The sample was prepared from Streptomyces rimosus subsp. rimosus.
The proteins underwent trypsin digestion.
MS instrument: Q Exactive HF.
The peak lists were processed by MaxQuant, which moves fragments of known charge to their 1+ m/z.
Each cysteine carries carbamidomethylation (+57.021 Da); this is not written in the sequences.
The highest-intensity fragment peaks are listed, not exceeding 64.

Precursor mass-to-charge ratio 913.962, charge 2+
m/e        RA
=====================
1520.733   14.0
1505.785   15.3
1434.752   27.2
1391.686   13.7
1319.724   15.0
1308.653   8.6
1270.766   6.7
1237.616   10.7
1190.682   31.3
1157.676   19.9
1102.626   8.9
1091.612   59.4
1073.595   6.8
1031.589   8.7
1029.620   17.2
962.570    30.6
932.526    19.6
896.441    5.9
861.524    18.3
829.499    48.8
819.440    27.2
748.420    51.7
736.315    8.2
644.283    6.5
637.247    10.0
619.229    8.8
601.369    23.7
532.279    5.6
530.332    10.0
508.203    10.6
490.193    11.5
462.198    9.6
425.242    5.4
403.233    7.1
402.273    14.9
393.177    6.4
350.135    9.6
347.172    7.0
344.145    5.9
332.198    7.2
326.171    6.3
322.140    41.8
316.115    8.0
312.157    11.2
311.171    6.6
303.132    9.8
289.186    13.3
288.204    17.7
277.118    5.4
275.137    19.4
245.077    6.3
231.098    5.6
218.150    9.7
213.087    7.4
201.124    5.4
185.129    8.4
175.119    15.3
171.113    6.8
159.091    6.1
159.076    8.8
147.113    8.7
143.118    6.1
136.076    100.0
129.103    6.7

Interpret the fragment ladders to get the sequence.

Taking the precursor at m/z 913.962 with its charge of 2+, we get a neutral mass of 1825.909 Da.

Stepping through the y ions from the C-terminus, beginning from water plus a proton (19.018):
y1 147.113: +128.095 = K
y2 218.150: +71.037 = A
y3 289.186: +71.036 = A
y4 402.273: +113.087 = L/I
y5 530.332: +128.059 = Q
y6 601.369: +71.037 = A
y8 861.524: +260.155 = a gap that could be F + L/I
y9 962.570: +101.046 = T
y10 1091.612: +129.042 = E
y11 1190.682: +99.070 = V
y12 1319.724: +129.042 = E
y13 1434.752: +115.028 = D
y14 1505.785: +71.033 = A
Intact peptide (MH+) less the final y ion: 321.13 = a gap of unknown composition

b series (read from the N-terminus; start 1.007, a proton):
b2 159.076: +158.069 = a gap that could be A + S, or G + T
b3 322.140: +163.064 = Y
b4 393.177: +71.037 = A
b5 508.203: +115.026 = D
b6 637.247: +129.044 = E
b7 736.315: +99.068 = V

These singly charged ions give only part of the sequence: [gap 158.069]YADEVET[gap 260.155]AQLAAK. Read L as L or I.

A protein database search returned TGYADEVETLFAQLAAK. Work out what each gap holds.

Gap 158.069 -> TG (158.069)
Gap 260.155 -> LF (260.152)
The peptide's calculated mass is 1825.910 Da.

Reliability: 0.99
Peak assignments:
- 136.076: imm Y
- 1091.612: y10
- 322.140: b3
- 1190.682: y11
- 962.570: y9
- 1434.752: y13
- 601.369: y6
- 861.524: y8
- 1505.785: y14
- 1319.724: y12
- 402.273: y4
- 1520.733: b14-H2O
- 289.186: y3
- 490.193: b5-H2O
- 508.203: b5
- 530.332: y5
- 637.247: b6
- 218.150: y2
- 350.135: internal YAD
- 159.076: b2
- 147.113: y1
- 185.129: internal LA
- 736.315: b7
- 316.115: internal ADE
- 213.087: internal ET-H2O
- 332.198: internal LFA
- 347.172: internal FAQ
- 1073.595: y10-H2O
- 129.103: y1-H2O
- 393.177: b4
- 245.077: internal DE
- 344.145: internal DEV
- 231.098: internal ET
- 201.124: y2-NH3